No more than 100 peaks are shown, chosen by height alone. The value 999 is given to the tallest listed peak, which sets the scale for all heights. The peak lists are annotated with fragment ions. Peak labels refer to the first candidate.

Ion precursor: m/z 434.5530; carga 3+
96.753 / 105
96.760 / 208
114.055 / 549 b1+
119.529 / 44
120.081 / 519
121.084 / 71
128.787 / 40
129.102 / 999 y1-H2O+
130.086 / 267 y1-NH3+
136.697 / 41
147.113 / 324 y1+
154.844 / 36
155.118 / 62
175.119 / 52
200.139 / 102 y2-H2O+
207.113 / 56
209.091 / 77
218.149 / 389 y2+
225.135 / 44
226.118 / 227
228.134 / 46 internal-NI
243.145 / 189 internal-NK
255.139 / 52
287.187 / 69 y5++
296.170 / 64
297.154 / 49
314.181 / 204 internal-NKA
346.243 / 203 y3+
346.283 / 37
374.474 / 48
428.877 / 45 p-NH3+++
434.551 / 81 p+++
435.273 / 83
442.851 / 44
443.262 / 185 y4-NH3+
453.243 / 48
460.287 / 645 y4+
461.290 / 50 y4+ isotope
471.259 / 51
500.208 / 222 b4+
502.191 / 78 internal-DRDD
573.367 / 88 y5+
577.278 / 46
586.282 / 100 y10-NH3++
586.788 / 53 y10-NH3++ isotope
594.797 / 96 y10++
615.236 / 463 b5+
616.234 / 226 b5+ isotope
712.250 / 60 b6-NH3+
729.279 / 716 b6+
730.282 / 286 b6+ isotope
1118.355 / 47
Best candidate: (ac)-ADRDDNINKAK (prob. 99%)
Theoretical neutral mass: 1300.6371 Da | Mass error: +0.0 ppm | Backbone bonds with an ion: 8 of 10 | Order not shown by the fragments: D2-D4

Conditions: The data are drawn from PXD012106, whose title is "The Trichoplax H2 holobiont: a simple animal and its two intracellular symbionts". Taxonomy: Trichoplax sp. H2. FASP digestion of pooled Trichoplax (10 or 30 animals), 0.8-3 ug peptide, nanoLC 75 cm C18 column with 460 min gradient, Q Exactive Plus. Recorded for this sample: material: whole animals. Digest: trypsin. How were the ions fragmented? By HCD.